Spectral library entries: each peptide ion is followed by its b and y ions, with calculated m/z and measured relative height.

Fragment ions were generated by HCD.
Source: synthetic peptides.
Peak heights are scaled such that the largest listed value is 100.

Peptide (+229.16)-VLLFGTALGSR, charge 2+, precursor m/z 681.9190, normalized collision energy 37
175.12 40 y1
329.24 100 b1
432.26 7 y4
442.32 67 b2
503.29 10 y5
555.41 54 b3
604.34 9 y6
661.36 28 y7
702.48 15 b4
759.50 10 b5
808.43 36 y8
860.54 18 b6
921.52 34 y9
931.58 13 b7
1034.60 34 y10
1044.67 6 b8

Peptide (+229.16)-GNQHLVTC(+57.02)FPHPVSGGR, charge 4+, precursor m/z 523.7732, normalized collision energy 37
175.12 11 y1
286.66 11 y6++
287.19 3 b1
289.16 4 y3
333.68 57 b4++
355.19 8 y7++
376.19 27 y4
390.22 27 b5++
401.23 10 b2
403.72 9 y8++
439.76 24 b6++
475.26 16 y5
477.25 6 y9++
490.28 11 b7++
529.29 82 b3
557.27 6 y10++
570.30 14 b8++
572.32 100 y6
607.79 14 y11++
643.83 7 b9++
657.32 12 y12++
666.35 20 b4
709.37 10 y7
713.87 3 y13++
779.44 4 b5
806.43 43 y8
953.50 7 y9
1113.53 4 y10

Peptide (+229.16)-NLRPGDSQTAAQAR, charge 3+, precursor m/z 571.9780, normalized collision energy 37
175.12 33 y1
246.16 6 y2
307.20 22 b3++
344.21 11 b1
441.75 100 b6++
445.25 17 y4
457.30 11 b2
485.27 6 b7++
516.29 22 y5
549.30 11 b8++
551.27 6 y11++
599.82 28 b9++
617.34 33 y6
635.34 39 b10++
670.86 39 b11++
734.89 33 b12++
745.40 11 y7
770.41 17 b13++
832.43 61 y8
1101.53 28 y11

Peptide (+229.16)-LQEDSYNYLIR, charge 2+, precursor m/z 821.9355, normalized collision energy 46
175.12 100 y1
288.20 12 y2
343.25 57 b1
401.29 9 y3
471.31 38 b2
564.35 7 y4
600.36 21 b3
678.39 4 y5
715.38 80 b4
802.41 48 b5
841.46 4 y6
928.49 22 y7
965.48 16 b6
1043.52 5 y8
1079.52 26 b7